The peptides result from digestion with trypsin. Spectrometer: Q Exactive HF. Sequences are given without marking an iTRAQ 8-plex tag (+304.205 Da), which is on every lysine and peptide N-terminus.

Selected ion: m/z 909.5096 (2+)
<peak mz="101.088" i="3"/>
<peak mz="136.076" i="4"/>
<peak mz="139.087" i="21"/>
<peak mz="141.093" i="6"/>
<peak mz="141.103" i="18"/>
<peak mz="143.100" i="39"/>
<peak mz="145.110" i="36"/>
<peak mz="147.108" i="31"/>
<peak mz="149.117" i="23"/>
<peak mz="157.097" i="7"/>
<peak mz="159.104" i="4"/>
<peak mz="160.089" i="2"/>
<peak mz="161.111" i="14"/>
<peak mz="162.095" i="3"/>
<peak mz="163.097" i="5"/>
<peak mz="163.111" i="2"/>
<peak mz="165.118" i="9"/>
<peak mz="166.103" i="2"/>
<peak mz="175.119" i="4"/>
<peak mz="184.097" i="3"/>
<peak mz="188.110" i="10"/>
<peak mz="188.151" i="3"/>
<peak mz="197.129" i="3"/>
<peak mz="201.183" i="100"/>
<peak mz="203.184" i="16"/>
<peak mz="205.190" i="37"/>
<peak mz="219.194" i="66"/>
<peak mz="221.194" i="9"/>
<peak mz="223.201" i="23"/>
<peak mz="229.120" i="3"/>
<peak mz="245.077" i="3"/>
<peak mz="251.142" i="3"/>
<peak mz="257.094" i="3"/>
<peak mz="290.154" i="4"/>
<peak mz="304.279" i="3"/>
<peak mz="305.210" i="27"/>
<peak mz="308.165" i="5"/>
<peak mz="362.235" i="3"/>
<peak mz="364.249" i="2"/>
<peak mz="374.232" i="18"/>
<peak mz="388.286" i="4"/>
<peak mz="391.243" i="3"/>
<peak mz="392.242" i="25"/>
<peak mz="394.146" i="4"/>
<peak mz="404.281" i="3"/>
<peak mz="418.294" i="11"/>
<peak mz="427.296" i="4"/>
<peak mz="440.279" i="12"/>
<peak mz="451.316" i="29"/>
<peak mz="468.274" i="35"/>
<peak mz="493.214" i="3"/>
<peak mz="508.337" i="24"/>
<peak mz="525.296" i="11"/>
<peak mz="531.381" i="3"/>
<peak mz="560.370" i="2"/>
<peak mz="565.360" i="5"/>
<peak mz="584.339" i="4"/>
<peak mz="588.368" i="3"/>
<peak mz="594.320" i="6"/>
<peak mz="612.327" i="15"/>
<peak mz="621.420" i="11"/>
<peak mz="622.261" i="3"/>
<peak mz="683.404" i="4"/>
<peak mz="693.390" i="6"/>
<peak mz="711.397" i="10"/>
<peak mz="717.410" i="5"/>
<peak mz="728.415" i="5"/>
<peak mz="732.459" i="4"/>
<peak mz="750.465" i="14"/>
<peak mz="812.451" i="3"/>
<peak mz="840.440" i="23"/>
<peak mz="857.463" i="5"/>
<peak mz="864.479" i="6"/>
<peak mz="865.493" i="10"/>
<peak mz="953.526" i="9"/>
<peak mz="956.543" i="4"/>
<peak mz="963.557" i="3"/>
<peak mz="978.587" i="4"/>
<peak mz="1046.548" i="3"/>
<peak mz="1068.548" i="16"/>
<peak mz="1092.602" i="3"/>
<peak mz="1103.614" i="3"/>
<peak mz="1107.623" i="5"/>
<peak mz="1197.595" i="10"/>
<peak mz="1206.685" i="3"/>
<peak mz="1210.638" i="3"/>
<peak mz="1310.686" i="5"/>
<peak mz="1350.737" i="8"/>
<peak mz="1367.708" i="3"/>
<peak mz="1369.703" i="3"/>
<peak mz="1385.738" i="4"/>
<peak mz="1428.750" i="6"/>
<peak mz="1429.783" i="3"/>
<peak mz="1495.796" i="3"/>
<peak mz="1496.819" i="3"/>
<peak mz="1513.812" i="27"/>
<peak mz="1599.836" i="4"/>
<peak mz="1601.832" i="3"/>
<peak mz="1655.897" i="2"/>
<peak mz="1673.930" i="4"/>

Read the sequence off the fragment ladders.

With a charge of 2+, the precursor at m/z 909.5096 amounts to 1817.005 Da as a neutral molecule.

With water plus a proton (19.018) as the starting point, the y ladder from the C-terminus reads:
y1 451.316: +432.298 = K(+304.21)
y2 508.337: +57.021 = G
y3 621.420: +113.083 = L/I
y4 750.465: +129.045 = E
y5 865.493: +115.028 = D
y6 978.587: +113.094 = L/I
y7 1107.623: +129.036 = E
y8 1206.685: +99.062 = V
y10 1350.737: +144.052 = tentatively G + S, order unknown
Final y -> MH+: 467.27 = Y with the terminal +304.21

Here is the b series, read from the N-terminus and starting from a proton (1.007):
b1 468.274: +467.267 = Y with the terminal +304.21
b2 525.296: +57.022 = G
b3 612.327: +87.031 = S
b4 711.397: +99.070 = V
b5 840.440: +129.043 = E
b6 953.526: +113.086 = L/I
b7 1068.548: +115.022 = D
b8 1197.595: +129.047 = E
b9 1310.686: +113.091 = L/I
b10 1367.708: +57.022 = G
Subtracting water and the last b ion from MH+: 432.29 = K(+304.21)

The matched peptide is YGSVEIDELGK, calculated mass 1817.003 Da. Note that the steps do not separate L from I.

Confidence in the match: 0.99
Fragment matches: immonium Y = 136.076; intact tag = 305.210; a1 = 440.279; y1 = 451.316; b1 = 468.274; y2 = 508.337; b2 = 525.296; a3 = 584.339; b3-H2O = 594.320; b3 = 612.327; y3 = 621.420; a4 = 683.404; b4-H2O = 693.390; b4 = 711.397; y4-H2O = 732.459; y4 = 750.465; b5 = 840.440; y5 = 865.493; b6 = 953.526; y6 = 978.587; b7 = 1068.548; y7 = 1107.623; b8 = 1197.595; y8 = 1206.685; b9 = 1310.686; y10 = 1350.737; b10 = 1367.708